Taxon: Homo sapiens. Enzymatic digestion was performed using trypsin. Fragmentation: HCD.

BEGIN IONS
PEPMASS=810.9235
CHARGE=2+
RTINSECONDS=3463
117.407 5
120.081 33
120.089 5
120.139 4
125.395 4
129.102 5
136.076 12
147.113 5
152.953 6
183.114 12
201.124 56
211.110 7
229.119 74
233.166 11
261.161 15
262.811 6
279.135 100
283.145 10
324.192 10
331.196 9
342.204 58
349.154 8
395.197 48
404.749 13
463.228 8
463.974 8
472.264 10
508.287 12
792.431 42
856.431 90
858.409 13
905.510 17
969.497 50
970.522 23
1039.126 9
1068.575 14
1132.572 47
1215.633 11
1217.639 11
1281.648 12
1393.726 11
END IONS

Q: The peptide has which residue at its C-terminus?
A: It is lysine (K).

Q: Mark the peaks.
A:
* 147.113 = y1 +K
* 395.197 = y3 +M[Oxidation]T
* 508.287 = y4 +I
* 856.431 = y7 +GQY
* 969.497 = y8 +L
* 1132.572 = y9 +Y
* 229.119 = b2 +EV
* 342.204 = b3 +L
* 129.102 = y1-H2O
* 331.196 = y3-CH4SO
* 792.431 = y7-CH4SO
* 905.510 = y8-CH4SO
* 1068.575 = y9-CH4SO
* 211.110 = b2-H2O
* 324.192 = b3-H2O
* 201.124 = a2
* 233.166 = internal-LF-CO
* 261.161 = internal-LF
* 349.154 = internal-GQY
* 120.081 = imm(F)
* 136.076 = imm(Y)

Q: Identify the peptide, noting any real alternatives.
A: EVLFYLGQYIM[Oxidation]TK [confident, 99%]

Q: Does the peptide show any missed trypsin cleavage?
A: The peptide contains none.